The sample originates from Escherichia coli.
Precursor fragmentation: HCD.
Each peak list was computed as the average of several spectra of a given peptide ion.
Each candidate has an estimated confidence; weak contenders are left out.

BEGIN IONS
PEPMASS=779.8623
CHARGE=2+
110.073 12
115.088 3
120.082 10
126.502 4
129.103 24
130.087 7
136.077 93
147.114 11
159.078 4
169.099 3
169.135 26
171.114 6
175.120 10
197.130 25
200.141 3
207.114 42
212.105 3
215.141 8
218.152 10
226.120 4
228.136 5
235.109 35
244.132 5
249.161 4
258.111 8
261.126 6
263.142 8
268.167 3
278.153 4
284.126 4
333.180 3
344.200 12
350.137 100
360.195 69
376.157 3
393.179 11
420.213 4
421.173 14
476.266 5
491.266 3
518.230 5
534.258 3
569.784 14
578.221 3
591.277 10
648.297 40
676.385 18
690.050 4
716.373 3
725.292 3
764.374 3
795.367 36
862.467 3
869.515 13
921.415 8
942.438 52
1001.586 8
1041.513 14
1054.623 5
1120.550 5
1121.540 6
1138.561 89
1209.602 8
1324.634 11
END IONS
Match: YADAPVFFGGNSDAK
Confidence: near certain
Lower-ranked matches: nothing close
Mods: none
Chemical formula: C71H99N17O23
Matched intensity: 77%
Backbone bonds with an ion: 13 of 14
Protein: Nucleoside-specific channel-forming protein Tsx (tsx, P0A927)
Explained peaks: Imm-F (120.082), y1-18 (129.103), y1-17 (130.087), Imm-Y (136.077), y1 (147.114), internal-AP (169.099), internal-PV-28 (169.135), internal-PV (197.130), y2-18 (200.141), a2 (207.114), y2 (218.152), b2 (235.109), internal-ADA (258.111), internal-APV (268.167), internal-DAP (284.126), y3 (333.180), internal-PVF (344.200), b3 (350.137), a4 (393.179), y4 (420.213), b4 (421.173), internal-PVFF (491.266), b5 (518.230), y5 (534.258), y11^2+ (569.784), y6 (591.277), y7 (648.297), b7 (764.374), y8 (795.367), y9 (942.438), y10 (1041.513), y11-18 (1120.550), y11-18 isotope (1121.540), y11 (1138.561), y12 (1209.602), y13 (1324.634)